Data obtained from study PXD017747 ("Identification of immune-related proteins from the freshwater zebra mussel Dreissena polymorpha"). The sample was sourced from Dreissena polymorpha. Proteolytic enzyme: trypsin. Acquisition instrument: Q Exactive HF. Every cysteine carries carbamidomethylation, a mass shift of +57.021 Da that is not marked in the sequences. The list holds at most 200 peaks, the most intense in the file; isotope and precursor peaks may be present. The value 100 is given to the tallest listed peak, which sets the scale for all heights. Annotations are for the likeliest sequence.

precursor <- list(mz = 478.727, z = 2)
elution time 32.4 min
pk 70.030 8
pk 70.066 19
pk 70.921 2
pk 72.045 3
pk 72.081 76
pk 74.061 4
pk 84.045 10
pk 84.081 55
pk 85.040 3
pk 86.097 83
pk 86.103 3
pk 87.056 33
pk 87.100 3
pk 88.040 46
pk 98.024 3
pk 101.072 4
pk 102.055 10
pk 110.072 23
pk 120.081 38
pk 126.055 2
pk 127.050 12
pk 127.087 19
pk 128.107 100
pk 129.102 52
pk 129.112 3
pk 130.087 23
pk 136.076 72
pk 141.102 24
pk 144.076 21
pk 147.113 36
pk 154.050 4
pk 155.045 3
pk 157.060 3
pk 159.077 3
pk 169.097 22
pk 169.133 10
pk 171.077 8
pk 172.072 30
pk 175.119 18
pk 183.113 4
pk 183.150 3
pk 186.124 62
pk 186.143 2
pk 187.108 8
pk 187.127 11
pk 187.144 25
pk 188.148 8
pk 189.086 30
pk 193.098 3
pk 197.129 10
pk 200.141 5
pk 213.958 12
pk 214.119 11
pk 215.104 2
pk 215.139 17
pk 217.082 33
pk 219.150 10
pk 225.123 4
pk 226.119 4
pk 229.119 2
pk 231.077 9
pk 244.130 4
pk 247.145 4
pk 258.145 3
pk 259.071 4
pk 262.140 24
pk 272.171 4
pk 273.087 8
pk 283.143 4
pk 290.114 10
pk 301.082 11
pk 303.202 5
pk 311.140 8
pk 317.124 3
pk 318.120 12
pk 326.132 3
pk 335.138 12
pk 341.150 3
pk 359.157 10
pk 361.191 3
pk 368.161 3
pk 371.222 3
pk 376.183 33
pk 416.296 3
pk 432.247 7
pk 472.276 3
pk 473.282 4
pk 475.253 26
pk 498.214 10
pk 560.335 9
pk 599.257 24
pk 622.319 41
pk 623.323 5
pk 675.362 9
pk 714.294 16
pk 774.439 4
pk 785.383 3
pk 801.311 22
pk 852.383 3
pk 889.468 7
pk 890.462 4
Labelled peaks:
y(1)+ +K 147.113
y(2)+ +D 262.140
y(3)+ +N 376.183
y(4)+ +V 475.253
y(5)+ +F 622.319
y(6)+ +Y 785.383
b(2)+ +NG 172.072
b(3)+ +Y 335.138
y(1)-H2O+ 129.102
y(1)-NH3+ 130.087
y(2)-H2O+ 244.130
y(3)-NH3+ 359.157
b(2)-NH3+ 155.045
b(3)-H2O+ 317.124
a(1)+ 87.056
a(2)+ 144.076
int GYF 368.161
immonium V 72.081
immonium K-NH3 84.081
immonium D 88.040
immonium F 120.081
immonium Y 136.076
y(5)+ isotope 623.323
Best candidate: NGYFVNDK 99%
Elemental formula: C43H61N11O14
Intensity explained: 42%
Cleavages seen: 6 of 7
Protein match: Sushi, von Willebrand factor type A, EGF and pentraxin domain-containing protein 1 (DPMN_082738, A0A9D3Y9T2)
Protein positions: 387-394
Taxon: Dreissena polymorpha
Observed mass: 955.439 Da